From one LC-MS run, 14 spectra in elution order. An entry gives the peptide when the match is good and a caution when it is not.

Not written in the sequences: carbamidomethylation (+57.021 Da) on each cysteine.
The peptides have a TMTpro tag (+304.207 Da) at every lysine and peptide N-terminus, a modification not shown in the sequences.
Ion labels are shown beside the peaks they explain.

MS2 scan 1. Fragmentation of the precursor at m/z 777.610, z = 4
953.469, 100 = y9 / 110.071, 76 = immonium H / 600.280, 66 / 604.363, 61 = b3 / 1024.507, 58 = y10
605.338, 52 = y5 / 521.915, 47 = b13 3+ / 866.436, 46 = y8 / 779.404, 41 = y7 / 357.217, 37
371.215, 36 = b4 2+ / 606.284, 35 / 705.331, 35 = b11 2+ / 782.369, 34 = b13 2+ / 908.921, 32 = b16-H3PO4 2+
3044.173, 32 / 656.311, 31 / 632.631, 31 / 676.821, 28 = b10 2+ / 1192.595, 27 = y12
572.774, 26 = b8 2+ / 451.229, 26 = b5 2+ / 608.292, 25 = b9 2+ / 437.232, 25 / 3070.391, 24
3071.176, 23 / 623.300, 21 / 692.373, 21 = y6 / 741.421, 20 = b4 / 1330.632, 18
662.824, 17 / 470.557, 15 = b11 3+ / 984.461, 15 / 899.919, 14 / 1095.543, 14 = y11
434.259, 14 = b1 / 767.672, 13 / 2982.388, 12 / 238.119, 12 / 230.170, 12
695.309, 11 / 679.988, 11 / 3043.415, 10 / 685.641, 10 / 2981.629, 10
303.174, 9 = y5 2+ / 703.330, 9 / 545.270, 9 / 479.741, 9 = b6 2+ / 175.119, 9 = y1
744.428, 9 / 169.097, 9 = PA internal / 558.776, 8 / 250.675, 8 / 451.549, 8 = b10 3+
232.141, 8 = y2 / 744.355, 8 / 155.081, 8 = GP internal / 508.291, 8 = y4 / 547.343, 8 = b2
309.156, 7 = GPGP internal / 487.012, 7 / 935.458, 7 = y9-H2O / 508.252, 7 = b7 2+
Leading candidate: ELGHCGGEAHGPGPSS(ph)PAASSSSPYLGR selected as M+1
Chance of being right: 0.80
Lower-ranked matches: ELGHCGGEAHGPGPS(ph)SPAASSSSPYLGR selected as M+1 (0.20)
The site of the modification is ambiguous.

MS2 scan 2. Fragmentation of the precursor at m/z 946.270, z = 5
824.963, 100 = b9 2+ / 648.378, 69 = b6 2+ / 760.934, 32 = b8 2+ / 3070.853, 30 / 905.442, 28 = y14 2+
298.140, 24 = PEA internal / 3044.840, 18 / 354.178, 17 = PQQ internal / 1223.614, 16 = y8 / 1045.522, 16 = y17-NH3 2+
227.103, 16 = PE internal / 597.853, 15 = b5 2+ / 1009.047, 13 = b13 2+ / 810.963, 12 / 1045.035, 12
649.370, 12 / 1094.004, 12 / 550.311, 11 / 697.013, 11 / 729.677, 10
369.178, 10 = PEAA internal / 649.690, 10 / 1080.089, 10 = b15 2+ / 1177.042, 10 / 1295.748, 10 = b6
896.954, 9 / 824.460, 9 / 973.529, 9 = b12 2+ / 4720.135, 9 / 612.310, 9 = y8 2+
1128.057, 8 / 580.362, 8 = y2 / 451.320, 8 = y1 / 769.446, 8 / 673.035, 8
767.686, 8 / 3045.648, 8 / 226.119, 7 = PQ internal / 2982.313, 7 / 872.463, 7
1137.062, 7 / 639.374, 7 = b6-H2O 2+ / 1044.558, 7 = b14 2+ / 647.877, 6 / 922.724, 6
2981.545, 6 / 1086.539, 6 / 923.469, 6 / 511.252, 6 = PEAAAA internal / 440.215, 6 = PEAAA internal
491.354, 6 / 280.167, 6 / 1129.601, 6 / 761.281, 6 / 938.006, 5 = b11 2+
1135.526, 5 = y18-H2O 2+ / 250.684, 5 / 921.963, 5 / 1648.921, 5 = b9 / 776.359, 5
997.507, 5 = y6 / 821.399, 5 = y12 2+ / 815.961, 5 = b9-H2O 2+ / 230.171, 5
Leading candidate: KAQEETPQQPEAAAAVT(ph)T(ph)PVTPAGHSHPETN(deam)SNEK selected as M+1
Chance of being right: 0.50
Lower-ranked matches: KAQEETPQQPEAAAAVT(ph)T(ph)PVTPAGHSHPETNSN(deam)EK selected as M+1 (0.40)

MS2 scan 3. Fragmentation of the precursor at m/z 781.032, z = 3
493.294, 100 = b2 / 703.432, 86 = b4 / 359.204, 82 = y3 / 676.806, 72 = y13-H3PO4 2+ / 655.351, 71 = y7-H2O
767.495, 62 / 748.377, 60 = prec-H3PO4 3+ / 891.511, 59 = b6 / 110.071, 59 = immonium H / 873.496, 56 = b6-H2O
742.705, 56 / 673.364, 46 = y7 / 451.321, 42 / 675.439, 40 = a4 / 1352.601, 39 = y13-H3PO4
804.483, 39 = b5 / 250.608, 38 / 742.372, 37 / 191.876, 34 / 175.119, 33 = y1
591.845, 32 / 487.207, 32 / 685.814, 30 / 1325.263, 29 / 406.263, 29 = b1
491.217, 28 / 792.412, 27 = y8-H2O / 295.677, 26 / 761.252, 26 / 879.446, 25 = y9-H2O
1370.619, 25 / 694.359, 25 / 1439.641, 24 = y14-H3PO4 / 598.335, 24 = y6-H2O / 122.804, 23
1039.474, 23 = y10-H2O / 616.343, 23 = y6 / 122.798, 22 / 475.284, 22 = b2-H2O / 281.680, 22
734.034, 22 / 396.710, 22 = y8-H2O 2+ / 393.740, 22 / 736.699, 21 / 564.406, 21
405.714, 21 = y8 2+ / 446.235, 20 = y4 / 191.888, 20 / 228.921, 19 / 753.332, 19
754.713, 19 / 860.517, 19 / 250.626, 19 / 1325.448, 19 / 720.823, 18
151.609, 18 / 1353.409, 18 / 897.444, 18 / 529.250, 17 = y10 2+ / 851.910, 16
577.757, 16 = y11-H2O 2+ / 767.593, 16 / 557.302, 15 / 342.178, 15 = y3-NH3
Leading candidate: TSPLTSPT(ph)N(deam)CSHGGLSPSR
Chance of being right: 0.70
Lower-ranked matches: TSPLTSPTNCSHGGLS(ph)PSR selected as M+1 (0.15)

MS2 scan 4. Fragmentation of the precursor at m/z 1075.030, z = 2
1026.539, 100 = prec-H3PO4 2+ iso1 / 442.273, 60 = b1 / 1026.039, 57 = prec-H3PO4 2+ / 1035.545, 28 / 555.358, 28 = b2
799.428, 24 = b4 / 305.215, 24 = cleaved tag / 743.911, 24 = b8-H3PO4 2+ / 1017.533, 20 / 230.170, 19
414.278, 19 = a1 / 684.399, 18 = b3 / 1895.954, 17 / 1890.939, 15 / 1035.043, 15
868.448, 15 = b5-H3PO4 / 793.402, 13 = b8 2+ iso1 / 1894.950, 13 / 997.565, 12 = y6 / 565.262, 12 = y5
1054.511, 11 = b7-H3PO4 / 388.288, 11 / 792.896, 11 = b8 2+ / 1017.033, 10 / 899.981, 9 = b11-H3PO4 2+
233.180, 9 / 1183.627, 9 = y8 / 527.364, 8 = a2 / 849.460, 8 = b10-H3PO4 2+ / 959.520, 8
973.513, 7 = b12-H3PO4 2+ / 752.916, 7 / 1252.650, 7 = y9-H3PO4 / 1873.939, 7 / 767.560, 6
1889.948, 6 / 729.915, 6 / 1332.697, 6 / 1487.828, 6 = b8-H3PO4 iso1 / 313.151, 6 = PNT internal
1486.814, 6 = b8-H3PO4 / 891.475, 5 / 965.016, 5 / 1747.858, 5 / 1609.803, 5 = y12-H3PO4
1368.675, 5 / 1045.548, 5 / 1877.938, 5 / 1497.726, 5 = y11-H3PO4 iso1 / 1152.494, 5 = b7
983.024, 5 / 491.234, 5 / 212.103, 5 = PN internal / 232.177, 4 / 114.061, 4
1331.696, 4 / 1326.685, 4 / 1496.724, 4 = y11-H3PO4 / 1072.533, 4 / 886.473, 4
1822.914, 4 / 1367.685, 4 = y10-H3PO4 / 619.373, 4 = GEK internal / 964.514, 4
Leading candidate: HIEDS(ph)GEKPNTFS
Chance of being right: 0.99

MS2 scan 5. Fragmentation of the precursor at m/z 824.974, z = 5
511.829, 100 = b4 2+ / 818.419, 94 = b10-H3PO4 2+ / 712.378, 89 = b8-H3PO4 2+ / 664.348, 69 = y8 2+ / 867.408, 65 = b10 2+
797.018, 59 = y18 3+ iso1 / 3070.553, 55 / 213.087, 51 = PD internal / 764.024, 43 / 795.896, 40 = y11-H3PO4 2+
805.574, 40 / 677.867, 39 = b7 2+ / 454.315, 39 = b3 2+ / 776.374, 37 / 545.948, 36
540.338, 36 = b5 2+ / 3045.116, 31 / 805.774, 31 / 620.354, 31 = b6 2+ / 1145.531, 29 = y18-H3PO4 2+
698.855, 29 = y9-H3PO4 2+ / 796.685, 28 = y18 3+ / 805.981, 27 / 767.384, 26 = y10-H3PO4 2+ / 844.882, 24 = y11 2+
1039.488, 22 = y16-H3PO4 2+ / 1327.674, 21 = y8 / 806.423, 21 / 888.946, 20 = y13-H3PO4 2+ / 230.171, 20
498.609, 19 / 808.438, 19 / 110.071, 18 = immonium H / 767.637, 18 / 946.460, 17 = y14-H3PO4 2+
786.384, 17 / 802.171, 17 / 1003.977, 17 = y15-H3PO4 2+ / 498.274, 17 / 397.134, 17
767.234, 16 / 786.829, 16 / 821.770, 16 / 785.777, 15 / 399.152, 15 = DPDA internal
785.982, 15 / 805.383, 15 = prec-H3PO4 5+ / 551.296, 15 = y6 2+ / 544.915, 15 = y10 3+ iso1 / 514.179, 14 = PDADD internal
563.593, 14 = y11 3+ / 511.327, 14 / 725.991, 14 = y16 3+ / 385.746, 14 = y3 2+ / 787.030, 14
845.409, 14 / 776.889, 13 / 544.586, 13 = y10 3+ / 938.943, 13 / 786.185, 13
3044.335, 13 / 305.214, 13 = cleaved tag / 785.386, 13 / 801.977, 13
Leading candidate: KGLN(deam)GCDS(ph)PDPDADDSVGHS(ph)PESEDKYR
Chance of being right: 0.90

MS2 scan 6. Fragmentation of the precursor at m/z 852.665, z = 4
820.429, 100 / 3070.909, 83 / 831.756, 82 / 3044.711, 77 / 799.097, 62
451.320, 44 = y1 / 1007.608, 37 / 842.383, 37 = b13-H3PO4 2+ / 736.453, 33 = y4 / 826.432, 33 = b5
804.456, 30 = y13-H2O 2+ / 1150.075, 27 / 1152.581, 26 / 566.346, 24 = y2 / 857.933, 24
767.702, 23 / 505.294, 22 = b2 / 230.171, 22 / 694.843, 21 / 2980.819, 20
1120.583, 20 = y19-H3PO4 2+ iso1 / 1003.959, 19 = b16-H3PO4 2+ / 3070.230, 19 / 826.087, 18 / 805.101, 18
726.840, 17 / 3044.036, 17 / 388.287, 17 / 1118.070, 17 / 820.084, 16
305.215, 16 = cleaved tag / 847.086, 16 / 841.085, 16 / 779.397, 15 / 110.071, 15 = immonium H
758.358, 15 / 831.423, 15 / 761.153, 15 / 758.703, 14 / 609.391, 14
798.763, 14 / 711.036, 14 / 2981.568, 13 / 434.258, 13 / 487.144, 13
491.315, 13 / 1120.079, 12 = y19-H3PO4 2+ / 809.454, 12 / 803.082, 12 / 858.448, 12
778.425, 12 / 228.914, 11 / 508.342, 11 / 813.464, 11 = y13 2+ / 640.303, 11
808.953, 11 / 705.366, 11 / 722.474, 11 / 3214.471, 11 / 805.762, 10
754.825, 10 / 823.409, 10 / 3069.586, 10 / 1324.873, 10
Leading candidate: AEPHSEDDSRDAS(ph)PPEPASPTIGLDK selected as M+1
Chance of being right: 0.45
Lower-ranked matches: AEPHSEDDS(ph)RDASPPEPASPTIGLDK selected as M+1 (0.40); none of these (0.15)
The site of the modification is ambiguous.

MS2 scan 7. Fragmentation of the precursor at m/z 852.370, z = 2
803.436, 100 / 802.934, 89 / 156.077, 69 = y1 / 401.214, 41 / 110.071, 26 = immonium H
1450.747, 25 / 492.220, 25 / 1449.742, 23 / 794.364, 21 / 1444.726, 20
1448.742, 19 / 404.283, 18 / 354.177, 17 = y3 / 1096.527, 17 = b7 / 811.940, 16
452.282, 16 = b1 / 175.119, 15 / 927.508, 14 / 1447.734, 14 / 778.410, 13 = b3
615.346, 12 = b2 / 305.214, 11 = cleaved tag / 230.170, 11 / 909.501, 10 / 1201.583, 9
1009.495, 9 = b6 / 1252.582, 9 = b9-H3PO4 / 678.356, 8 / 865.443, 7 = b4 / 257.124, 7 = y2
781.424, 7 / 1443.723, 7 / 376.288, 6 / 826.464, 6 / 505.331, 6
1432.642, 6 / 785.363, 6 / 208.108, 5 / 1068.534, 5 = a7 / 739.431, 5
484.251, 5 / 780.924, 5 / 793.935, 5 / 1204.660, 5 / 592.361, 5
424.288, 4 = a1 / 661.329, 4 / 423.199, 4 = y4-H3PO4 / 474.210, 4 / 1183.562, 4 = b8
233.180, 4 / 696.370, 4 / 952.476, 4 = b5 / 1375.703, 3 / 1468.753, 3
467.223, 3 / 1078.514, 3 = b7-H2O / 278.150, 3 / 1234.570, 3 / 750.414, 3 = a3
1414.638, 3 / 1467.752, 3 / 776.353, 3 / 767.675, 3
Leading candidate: FYYSSGSSS(ph)PTH
Chance of being right: 0.99

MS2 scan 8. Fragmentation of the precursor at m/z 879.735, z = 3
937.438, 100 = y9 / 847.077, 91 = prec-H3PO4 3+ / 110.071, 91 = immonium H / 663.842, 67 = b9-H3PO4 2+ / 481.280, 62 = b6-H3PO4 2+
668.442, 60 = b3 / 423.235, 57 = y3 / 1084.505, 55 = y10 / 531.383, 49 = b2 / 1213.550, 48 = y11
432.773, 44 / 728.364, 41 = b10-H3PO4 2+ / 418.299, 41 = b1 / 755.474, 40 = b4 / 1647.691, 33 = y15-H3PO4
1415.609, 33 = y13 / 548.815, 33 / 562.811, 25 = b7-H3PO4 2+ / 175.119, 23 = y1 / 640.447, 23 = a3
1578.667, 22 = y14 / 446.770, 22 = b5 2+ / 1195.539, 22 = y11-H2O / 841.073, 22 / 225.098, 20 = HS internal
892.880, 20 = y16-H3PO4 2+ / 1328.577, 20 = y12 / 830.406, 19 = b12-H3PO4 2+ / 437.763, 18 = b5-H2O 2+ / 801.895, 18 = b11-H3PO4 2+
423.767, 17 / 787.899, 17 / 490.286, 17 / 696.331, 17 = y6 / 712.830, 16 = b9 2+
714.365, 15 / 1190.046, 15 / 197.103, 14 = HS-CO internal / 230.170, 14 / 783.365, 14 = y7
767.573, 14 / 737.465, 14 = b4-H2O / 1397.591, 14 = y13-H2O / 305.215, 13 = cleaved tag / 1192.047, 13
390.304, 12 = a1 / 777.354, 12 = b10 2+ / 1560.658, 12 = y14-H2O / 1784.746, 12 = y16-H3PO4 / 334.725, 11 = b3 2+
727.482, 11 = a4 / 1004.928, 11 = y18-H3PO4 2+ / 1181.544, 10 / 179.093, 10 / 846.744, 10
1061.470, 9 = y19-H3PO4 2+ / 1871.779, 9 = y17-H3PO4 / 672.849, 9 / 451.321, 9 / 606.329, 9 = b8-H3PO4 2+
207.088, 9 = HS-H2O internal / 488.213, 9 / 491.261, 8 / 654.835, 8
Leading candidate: ILHSHS(ph)YSDEFGPSGTDFTR
Chance of being right: 0.95

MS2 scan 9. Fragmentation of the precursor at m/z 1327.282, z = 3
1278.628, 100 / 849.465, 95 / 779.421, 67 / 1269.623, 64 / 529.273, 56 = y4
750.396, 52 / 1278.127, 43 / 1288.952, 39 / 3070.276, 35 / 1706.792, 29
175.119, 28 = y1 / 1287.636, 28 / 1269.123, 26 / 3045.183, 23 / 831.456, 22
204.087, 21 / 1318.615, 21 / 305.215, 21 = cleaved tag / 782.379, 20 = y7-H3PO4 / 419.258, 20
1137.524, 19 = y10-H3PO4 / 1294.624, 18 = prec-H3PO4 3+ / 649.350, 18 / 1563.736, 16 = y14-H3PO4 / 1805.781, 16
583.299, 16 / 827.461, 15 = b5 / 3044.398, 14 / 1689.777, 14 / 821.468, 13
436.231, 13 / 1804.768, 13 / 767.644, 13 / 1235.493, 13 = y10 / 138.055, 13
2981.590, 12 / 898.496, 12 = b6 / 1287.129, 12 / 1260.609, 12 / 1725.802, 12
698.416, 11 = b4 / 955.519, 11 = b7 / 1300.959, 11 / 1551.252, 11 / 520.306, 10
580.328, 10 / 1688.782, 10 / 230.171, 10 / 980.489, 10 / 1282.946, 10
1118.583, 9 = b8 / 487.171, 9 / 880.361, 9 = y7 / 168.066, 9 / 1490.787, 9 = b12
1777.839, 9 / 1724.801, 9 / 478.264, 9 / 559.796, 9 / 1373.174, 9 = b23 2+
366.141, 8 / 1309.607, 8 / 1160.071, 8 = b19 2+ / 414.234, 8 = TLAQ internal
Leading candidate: PPAQEAGYSTLAQSYTPDHPSELPEEPSS(ph)PQER
Chance of being right: 0.80
Lower-ranked matches: PPAQEAGYSTLAQSYTPDHPSELPEEPS(ph)SPQER (0.10)
The site of the modification is ambiguous.

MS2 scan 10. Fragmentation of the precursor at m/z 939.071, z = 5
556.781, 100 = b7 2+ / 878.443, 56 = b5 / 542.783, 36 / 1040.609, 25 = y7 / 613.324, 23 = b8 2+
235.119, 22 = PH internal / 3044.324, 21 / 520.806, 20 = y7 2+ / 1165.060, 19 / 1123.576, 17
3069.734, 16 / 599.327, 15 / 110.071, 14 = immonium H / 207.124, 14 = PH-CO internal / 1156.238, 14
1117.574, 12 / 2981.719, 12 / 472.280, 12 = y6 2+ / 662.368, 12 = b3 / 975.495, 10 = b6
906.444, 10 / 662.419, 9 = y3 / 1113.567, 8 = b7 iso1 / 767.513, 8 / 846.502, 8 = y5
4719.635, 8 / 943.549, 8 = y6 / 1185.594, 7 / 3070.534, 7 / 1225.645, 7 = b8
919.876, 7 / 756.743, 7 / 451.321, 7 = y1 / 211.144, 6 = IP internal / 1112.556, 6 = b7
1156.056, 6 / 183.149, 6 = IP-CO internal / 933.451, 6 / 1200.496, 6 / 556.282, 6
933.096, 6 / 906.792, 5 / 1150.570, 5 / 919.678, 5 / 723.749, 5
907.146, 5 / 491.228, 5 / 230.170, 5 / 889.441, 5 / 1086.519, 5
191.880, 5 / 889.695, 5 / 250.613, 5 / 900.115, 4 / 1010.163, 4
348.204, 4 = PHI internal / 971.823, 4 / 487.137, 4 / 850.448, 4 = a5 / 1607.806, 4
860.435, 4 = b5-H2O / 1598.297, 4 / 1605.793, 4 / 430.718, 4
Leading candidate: IEDSEPHIPLIDDTDAEDDAPTKRNSS(ph)PPPSPNK selected as M+1
Chance of being right: 0.55
Lower-ranked matches: IEDSEPHIPLIDDT(ph)DAEDDAPTKRNSSPPPSPNK selected as M+1 (0.10); IEDSEPHIPLIDDTDAEDDAPTKRNS(ph)SPPPSPNK selected as M+1 (0.10); IEDSEPHIPLIDDTDAEDDAPT(ph)KRNSSPPPSPNK selected as M+1 (0.05); none of these (0.20)
The site of the modification is ambiguous.

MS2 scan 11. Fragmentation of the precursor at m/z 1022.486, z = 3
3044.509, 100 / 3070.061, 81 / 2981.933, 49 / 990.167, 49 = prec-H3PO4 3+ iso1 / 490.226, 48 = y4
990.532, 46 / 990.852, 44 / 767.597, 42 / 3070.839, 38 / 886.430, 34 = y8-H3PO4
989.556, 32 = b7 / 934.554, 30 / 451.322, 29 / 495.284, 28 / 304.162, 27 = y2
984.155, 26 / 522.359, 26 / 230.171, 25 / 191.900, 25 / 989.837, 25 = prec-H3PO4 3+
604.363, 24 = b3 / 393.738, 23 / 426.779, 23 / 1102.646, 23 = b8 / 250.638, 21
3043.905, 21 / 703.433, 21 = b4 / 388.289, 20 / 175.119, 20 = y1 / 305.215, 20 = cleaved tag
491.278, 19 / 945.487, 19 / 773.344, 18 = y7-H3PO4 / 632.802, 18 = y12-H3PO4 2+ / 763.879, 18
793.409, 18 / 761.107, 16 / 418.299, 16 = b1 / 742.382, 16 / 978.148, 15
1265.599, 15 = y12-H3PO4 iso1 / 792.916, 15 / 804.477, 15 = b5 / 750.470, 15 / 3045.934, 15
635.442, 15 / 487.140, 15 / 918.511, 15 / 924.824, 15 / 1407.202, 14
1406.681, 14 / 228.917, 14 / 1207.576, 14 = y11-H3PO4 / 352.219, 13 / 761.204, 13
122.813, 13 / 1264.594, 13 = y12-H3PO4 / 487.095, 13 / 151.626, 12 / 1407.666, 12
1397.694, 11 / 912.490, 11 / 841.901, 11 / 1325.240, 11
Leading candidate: LADVTNALSQSNGQGPSHLS(ph)VDGEER
Chance of being right: 0.99

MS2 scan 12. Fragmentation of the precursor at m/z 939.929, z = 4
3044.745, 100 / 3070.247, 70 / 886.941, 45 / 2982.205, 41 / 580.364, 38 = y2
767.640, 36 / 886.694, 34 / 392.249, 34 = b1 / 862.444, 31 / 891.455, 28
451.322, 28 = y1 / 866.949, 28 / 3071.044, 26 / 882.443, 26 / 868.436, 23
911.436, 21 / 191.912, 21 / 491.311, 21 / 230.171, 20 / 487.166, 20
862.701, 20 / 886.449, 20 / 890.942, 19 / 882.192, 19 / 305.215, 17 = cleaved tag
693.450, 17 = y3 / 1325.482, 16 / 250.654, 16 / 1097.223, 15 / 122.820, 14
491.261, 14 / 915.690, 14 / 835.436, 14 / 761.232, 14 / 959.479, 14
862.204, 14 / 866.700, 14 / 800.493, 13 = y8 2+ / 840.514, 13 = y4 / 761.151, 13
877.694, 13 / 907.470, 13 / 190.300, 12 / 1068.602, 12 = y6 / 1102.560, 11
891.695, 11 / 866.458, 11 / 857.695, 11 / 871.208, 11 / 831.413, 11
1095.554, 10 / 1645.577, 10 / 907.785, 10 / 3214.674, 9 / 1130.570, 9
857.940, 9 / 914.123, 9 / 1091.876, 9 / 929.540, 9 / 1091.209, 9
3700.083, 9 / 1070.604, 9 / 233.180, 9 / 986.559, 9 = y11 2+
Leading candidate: SPTS(ph)GSS(ph)S(ph)PHNSDDEQKVNNFIEK
Chance of being right: 0.10
Lower-ranked matches: SPTS(ph)GS(ph)SS(ph)PHNSDDEQKVNNFIEK (0.10); SPT(ph)SGS(ph)SS(ph)PHNSDDEQKVNNFIEK (0.10); SPT(ph)S(ph)GSSS(ph)PHNSDDEQKVNNFIEK (0.10); none of these (0.60)
The site of the modification is ambiguous.

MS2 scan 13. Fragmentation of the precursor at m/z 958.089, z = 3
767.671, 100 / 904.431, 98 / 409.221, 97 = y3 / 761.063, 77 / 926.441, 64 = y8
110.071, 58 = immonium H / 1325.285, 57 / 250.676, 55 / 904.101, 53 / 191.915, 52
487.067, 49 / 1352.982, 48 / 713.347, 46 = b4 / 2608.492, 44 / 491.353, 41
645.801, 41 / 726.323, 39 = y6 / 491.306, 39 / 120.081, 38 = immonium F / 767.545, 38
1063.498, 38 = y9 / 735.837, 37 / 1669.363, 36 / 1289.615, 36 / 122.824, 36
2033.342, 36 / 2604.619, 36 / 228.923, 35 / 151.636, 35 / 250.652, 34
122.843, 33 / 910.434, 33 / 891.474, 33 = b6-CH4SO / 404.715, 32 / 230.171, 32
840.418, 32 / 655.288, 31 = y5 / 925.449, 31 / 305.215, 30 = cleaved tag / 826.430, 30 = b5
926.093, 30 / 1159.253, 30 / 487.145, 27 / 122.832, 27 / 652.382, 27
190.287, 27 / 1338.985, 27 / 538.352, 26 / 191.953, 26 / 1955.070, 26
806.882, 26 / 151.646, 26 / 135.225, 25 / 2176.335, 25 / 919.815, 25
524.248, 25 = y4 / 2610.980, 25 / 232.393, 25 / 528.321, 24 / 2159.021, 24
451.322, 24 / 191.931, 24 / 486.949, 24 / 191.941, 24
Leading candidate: SSM(ox)SIEFGQES(ph)PEHSLAMDFSR
Chance of being right: 0.90

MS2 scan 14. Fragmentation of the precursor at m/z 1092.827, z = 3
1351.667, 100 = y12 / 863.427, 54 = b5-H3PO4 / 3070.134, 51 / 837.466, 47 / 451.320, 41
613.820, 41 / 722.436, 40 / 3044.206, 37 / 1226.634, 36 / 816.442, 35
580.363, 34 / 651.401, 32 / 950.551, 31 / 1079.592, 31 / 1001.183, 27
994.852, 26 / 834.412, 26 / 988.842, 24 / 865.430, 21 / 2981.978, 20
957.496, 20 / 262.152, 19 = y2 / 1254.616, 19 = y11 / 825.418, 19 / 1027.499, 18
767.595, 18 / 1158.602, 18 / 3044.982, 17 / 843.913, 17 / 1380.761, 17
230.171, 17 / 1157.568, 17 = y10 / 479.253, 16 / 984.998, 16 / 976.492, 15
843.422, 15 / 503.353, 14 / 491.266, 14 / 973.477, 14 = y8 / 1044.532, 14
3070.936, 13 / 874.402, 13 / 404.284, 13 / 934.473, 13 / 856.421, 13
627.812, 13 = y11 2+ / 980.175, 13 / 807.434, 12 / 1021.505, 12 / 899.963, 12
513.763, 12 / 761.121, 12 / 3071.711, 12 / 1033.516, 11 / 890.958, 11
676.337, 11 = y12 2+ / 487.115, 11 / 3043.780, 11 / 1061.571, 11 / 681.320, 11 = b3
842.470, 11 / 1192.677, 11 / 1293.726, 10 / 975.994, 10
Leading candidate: ECSLS(ph)PKS(ph)TS(ph)PPPSPEVWAESR
Chance of being right: 0.50
Lower-ranked matches: ECSLS(ph)PKST(ph)S(ph)PPPSPEVWAESR (0.25); ECSLS(ph)PKS(ph)T(ph)SPPPSPEVWAESR (0.05); none of these (0.20)
The site of the modification is ambiguous.

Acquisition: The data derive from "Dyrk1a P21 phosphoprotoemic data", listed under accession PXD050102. The sample was sourced from Mus musculus. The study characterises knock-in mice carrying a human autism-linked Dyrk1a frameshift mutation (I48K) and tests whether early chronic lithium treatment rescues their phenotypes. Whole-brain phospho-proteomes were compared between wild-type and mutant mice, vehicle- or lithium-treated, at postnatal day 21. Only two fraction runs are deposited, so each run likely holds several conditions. Conditions of this sample: material: whole brain; time: postnatal day 21; extract: phosphopeptide immunoaffinity enrichment. The sample was digested using trypsin. Acquired on Orbitrap Fusion with HCD.